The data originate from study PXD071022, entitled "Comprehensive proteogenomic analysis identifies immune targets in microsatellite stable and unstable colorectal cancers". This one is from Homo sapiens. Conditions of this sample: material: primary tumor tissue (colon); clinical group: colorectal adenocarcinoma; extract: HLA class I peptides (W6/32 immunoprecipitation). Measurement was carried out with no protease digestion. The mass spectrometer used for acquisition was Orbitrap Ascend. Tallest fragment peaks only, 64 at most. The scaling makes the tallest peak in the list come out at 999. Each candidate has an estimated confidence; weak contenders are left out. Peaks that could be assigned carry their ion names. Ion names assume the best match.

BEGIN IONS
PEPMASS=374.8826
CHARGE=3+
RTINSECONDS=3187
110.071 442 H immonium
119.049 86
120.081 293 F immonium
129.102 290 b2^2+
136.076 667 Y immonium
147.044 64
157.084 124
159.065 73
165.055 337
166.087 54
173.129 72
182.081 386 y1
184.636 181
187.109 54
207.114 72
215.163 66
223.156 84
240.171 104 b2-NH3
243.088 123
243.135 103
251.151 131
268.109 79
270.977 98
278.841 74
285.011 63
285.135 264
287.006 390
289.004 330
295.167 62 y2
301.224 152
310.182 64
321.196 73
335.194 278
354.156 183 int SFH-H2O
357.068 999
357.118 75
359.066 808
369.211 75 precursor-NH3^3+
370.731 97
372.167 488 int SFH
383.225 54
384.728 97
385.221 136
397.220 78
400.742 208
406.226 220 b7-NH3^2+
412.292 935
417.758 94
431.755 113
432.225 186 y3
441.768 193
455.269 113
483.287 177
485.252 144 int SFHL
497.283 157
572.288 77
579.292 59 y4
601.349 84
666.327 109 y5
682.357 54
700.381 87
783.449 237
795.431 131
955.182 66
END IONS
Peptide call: KKTVSFHLY
Posterior probability: 99%
Other contenders: none close
Mods: none | Matched intensity: 30% | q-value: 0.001 | Protein match: Double-stranded RNA-specific adenosine deaminase (ADAR, P55265) | Position in protein: 952-960 | Species: Homo sapiens | Neutral mass: 1121.626 Da